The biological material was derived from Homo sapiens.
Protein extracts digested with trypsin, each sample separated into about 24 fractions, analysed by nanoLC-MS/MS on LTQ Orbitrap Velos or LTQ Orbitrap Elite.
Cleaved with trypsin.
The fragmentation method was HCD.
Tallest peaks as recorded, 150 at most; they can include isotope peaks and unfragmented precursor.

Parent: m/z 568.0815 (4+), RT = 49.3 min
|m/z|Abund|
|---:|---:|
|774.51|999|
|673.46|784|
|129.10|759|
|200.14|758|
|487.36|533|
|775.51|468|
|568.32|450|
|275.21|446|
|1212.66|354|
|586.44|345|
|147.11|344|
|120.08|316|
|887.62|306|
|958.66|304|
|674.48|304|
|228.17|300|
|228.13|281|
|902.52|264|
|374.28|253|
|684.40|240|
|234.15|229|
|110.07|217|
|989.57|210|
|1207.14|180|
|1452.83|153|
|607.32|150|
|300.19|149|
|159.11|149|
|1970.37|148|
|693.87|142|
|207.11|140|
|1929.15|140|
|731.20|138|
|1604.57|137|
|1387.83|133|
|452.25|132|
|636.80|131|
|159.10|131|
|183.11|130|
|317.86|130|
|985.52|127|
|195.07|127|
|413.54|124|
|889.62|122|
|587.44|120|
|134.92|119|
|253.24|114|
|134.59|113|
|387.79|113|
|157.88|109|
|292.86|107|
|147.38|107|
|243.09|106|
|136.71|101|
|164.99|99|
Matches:
#1 NLFHRAISESGVALTSVLVKK (confidence 90%)
Elemental formula: C102H173N29O29
Calculated monoisotopic mass: 2268.2954 Da
Intensity explained: 52%
Bond coverage: 8 of 20
Observed mass: 2268.297 Da
Annotation:
110.07: immonium H
120.08: immonium F
129.10: y1-H2O
147.11: y1
200.14: a2
228.13: b2
228.17: VK internal
275.21: y2
300.19: SVL internal
374.28: y3
487.36: y4
586.44: y5
587.44: y5 iso1
673.46: y6
774.51: y7
775.51: y7 iso1